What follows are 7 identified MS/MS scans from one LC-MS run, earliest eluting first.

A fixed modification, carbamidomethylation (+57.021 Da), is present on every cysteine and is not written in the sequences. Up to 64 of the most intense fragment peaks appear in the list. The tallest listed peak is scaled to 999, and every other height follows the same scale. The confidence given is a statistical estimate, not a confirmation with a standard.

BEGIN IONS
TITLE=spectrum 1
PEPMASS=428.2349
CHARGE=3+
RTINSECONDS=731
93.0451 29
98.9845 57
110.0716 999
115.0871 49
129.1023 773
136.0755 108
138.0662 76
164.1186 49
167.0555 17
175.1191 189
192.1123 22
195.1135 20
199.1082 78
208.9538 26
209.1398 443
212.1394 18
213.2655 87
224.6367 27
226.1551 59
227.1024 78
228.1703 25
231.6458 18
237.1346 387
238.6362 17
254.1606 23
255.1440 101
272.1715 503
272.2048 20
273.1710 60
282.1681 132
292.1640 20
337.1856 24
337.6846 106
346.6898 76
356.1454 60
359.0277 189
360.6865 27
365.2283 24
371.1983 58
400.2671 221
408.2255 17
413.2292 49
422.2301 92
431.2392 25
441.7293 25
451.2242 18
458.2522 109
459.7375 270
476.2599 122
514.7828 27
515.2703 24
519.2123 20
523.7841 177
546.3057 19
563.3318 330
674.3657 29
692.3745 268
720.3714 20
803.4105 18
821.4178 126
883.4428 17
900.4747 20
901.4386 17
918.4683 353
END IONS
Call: HVKPEEYKPR [99%]
Fragment matches: 110.0716: Imm-H, 136.0755: Imm-Y, 175.1191: y1, 199.1082: internal PE-CO, 209.1398: a2, 226.1551: internal KP, 227.1024: internal PE, 228.1703: internal VK, 231.6458: b4 2+, 237.1346: b2, 254.1606: y2-H2O, 255.1440: y2-NH3, 272.1715: y2, 282.1681: y4 2+, 292.1640: internal YK, 337.6846: y5-H2O 2+, 346.6898: y5 2+, 356.1454: internal PEE, 360.6865: b6 2+, 365.2283: b3, 400.2671: y3, 422.2301: prec-H2O 3+, 451.2242: y7-NH3 2+, 459.7375: y7 2+, 514.7828: y8-H2O 2+, 515.2703: y8-NH3 2+, 519.2123: internal PEEY, 523.7841: y8 2+, 546.3057: y4-NH3, 563.3318: y4, 674.3657: y5-H2O, 692.3745: y5, 720.3714: b6, 803.4105: y6-H2O, 821.4178: y6, 883.4428: b7, 901.4386: y7-NH3, 918.4683: y7

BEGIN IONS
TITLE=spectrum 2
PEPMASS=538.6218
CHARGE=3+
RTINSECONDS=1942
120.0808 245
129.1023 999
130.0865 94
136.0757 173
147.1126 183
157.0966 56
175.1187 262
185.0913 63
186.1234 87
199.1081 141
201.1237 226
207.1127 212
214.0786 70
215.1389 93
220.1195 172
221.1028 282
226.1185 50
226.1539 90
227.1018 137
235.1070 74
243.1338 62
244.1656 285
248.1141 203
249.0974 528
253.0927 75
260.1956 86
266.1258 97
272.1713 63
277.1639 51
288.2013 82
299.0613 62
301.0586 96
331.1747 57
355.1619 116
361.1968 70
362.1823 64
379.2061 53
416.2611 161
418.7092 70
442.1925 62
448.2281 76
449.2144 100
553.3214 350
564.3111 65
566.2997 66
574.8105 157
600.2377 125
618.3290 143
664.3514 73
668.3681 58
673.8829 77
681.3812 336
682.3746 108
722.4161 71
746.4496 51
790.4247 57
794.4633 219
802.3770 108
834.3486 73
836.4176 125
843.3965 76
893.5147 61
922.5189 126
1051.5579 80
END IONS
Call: QHISPEQIQHQLR [99%]
Fragment matches: 175.1187: y1, 248.1141: b2-H2O, 249.0974: b2-NH3, 266.1258: b2, 277.1639: y4 2+, 288.2013: y2, 355.1619: internal PEQ, 361.1968: b3-H2O, 362.1823: b3-NH3, 379.2061: b3, 416.2611: y3, 442.1925: internal SPEQ, 448.2281: b4-H2O, 449.2144: b4-NH3, 553.3214: y4, 566.2997: y9-NH3 2+, 574.8105: y9 2+, 618.3290: y10 2+, 664.3514: y5-NH3, 681.3812: y5, 794.4633: y6, 802.3770: b7-H2O, 922.5189: y7, 1051.5579: y8

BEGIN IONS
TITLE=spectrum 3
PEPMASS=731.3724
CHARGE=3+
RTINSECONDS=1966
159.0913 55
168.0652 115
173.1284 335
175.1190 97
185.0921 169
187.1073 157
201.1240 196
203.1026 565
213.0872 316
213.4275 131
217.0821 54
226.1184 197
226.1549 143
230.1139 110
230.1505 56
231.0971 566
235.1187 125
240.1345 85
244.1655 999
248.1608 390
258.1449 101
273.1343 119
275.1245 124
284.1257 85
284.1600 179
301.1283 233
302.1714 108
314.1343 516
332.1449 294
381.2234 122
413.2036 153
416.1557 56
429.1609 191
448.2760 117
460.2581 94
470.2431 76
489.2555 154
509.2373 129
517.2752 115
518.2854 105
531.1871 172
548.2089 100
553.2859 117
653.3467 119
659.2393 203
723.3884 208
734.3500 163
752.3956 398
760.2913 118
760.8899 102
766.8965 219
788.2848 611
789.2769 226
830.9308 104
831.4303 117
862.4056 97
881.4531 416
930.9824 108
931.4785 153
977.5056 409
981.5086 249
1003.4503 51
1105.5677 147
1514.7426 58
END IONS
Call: TETVTQSPGRTEQVTETVTK [90%]
Fragment matches: 203.1026: a2, 213.0872: b2-H2O, 230.1505: y2-H2O, 231.0971: b2, 248.1608: y2, 284.1600: internal TVT-H2O, 302.1714: internal TVT, 314.1343: b3-H2O, 332.1449: b3, 413.2036: b4-H2O, 448.2760: y4, 723.3884: y13 2+, 766.8965: y14 2+, 830.9308: y15 2+, 831.4303: y15 2+ M+1, 881.4531: y16 2+, 930.9824: y17 2+, 931.4785: y17 2+ M+1, 981.5086: y18 2+, 1514.7426: b14

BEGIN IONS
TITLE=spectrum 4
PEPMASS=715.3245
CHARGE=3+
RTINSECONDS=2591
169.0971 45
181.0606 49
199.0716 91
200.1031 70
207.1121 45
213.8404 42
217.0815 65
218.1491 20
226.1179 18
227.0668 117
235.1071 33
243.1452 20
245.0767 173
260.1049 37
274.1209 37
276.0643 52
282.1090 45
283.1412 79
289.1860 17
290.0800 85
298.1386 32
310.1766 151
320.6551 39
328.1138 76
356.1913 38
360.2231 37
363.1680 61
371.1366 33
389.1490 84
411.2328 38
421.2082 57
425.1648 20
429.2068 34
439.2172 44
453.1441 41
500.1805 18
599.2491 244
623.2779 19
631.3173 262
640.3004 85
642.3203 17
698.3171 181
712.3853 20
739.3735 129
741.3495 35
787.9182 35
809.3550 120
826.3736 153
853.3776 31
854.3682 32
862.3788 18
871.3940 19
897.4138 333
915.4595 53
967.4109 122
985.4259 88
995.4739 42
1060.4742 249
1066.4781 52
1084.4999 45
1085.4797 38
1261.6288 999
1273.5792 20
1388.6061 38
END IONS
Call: EDTPANKDNVYAQVCEYK [99%]
Fragment matches: 169.0971: internal PA, 200.1031: internal AQ, 207.1121: internal YA-CO, 217.0815: a2, 227.0668: b2-H2O, 235.1071: internal YA, 243.1452: internal NK, 245.0767: b2, 260.1049: internal VC, 283.1412: internal PAN, 290.0800: internal CE, 310.1766: y2, 328.1138: b3-H2O, 363.1680: internal YAQ, 371.1366: internal VCE-H2O, 389.1490: internal VCE, 411.2328: internal PANK, 421.2082: y3-H2O, 425.1648: b4-H2O, 429.2068: internal ANKD, 439.2172: y3, 453.1441: internal CEY, 599.2491: y4, 640.3004: internal PANKDN, 698.3171: y5, 809.3550: y6-NH3, 826.3736: y6, 853.3776: b15 2+, 897.4138: y7, 967.4109: b9-H2O, 985.4259: b9, 1060.4742: y8, 1066.4781: b10-H2O, 1084.4999: b10, 1273.5792: y10, 1388.6061: y11

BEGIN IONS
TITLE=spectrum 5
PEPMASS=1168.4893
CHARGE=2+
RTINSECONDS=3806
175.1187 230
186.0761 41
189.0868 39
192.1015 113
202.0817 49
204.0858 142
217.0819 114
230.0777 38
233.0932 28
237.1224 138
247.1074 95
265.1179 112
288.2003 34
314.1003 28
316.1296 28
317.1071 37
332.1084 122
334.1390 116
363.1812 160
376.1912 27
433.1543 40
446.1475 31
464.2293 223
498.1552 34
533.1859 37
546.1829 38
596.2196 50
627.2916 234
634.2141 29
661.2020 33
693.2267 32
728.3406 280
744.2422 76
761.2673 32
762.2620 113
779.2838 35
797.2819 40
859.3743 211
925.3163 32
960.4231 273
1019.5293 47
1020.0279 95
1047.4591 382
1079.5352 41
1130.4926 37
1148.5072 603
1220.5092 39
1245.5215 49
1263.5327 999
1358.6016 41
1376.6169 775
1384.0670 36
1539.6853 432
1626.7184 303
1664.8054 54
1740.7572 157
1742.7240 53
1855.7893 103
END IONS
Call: YTSEDNSYIDTSTMTYTGMR [99%]
Fragment matches: 175.1187: y1, 189.0868: internal TS, 202.0817: internal NS, 217.0819: internal SE, 230.0777: internal DN, 233.0932: internal TM, 237.1224: a2, 247.1074: b2-H2O, 265.1179: b2, 314.1003: internal SED-H2O, 317.1071: internal DNS, 332.1084: internal SED, 334.1390: b3-H2O, 363.1812: y3, 433.1543: internal TSED, 464.2293: y4, 596.2196: b5, 627.2916: y5, 728.3406: y6, 779.2838: b7-H2O, 859.3743: y7, 960.4231: y8, 1047.4591: y9, 1130.4926: y10-H2O, 1148.5072: y10, 1245.5215: y11-H2O, 1263.5327: y11, 1358.6016: y12-H2O, 1376.6169: y12, 1539.6853: y13, 1626.7184: y14, 1740.7572: y15, 1855.7893: y16

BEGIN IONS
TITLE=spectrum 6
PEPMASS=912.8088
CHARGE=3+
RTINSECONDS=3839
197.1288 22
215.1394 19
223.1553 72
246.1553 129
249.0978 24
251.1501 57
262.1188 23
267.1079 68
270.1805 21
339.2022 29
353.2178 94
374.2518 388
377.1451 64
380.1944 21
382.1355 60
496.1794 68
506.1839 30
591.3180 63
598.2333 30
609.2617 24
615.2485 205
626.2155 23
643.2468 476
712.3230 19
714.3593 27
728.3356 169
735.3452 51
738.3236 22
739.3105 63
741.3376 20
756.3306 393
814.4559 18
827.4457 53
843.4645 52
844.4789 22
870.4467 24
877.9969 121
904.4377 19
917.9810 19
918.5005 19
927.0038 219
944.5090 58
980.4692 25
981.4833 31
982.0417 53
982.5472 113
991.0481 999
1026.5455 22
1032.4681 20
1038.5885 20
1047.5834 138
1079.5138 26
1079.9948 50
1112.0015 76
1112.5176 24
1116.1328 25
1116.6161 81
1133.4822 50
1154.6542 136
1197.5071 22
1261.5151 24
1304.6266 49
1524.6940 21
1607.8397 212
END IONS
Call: FNDEHIPESPFRIPITPSIGDARK [90%]
Fragment matches: 197.1288: internal IT-H2O, 215.1394: internal IT, 223.1553: internal HI-CO, 249.0978: internal EH-H2O, 251.1501: internal HI, 262.1188: b2, 267.1079: internal EH, 374.2518: y3, 377.1451: b3, 380.1944: internal EHI, 382.1355: internal DEH, 496.1794: internal NDEH, 506.1839: b4, 615.2485: a5, 626.2155: b5-NH3, 643.2468: b5, 714.3593: internal PESPFR, 728.3356: a6, 735.3452: b12 2+, 738.3236: b6-H2O, 739.3105: b6-NH3, 756.3306: b6, 843.4645: y8, 877.9969: y16 2+, 944.5090: y9, 982.0417: y18-H2O 2+, 982.5472: y18-H2O 2+ M+1, 991.0481: y18 2+, 1038.5885: y19-H2O 2+, 1047.5834: y19 2+, 1116.1328: y20 2+, 1154.6542: y11

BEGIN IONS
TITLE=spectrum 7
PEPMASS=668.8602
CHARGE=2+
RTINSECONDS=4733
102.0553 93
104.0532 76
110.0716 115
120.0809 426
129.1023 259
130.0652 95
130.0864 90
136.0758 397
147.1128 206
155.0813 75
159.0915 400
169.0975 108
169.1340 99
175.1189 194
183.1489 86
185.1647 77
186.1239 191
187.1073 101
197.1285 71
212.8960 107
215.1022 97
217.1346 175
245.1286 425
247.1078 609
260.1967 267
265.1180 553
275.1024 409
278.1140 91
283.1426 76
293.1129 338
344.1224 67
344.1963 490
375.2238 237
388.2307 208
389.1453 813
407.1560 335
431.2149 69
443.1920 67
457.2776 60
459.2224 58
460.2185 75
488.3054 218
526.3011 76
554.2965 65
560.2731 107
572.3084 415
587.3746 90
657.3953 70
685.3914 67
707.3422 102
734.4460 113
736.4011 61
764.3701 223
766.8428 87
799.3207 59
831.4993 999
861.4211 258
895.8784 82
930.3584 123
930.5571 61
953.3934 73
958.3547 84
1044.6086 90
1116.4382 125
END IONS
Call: EYNVPFVIDLK [99%]
Fragment matches: 102.0553: a1, 120.0809: Imm-F, 129.1023: y1-H2O, 130.0864: y1-NH3, 136.0758: Imm-Y, 147.1128: y1, 169.1340: internal VP-CO, 197.1285: internal VP, 217.1346: internal PF-CO, 245.1286: internal PF, 260.1967: y2, 265.1180: a2, 275.1024: b2-H2O, 278.1140: internal YN, 293.1129: b2, 344.1963: internal VPF, 375.2238: y3, 389.1453: b3-H2O, 407.1560: b3, 457.2776: y8-NH3 2+, 488.3054: y4, 572.3084: internal PFVID, 587.3746: y5, 685.3914: internal PFVIDL, 734.4460: y6, 831.4993: y7, 930.5571: y8, 1044.6086: y9

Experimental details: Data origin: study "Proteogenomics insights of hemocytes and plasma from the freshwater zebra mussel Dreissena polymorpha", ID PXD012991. Sample species: Dreissena polymorpha. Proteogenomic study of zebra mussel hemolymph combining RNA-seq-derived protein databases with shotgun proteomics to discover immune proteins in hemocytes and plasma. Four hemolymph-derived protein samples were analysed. The digestion used trypsin. Spectra were acquired on Q Exactive.